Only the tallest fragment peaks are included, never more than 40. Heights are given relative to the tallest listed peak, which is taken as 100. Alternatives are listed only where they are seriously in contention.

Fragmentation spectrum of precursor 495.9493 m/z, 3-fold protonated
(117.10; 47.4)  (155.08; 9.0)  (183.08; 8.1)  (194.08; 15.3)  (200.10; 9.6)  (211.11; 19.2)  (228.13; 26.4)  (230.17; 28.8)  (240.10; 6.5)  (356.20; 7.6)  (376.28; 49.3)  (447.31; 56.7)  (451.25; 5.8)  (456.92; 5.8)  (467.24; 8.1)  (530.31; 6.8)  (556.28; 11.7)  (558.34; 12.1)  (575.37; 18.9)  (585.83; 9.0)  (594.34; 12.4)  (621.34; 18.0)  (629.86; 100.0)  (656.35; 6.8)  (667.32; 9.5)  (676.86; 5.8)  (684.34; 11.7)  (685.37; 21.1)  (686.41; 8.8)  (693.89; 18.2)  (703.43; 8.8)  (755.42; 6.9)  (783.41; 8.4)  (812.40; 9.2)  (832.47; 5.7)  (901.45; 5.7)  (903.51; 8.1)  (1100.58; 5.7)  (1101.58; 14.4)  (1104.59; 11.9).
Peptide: VQAQRAEQQAK[+229.1629]
Conf.: confident
Mods: a TMT 6/10/11-plex tag on K11
Chemical formula: C59[13C]4H109N20[15N]O20
Calculated monoisotopic mass: 1484.8262 Da
Precursor error: -0.1 ppm
Matched intensity: 70%
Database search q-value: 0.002
Precursor neutral mass: 1484.826 Da
Order taken from the database: none
Matched peaks: 376.28 (y1), 447.31 (y2), 575.37 (y3), 703.43 (y4), 832.47 (y5), 903.51 (y6), 530.31 (y7 2+), 594.34 (y8 2+), 629.86 (y9 2+), 693.89 (y10 2+), 228.13 (b2), 783.41 (b7), 558.34 (y3-NH3), 686.41 (y4-NH3), 585.83 (y8-NH3 2+), 621.34 (y9-NH3 2+), 685.37 (y10-NH3 2+), 211.11 (b2-NH3), 755.42 (a7), 200.10 (QA internal), 356.20 (AQR internal), 230.17 (cleaved tag)

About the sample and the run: Proteolysis was carried out with trypsin.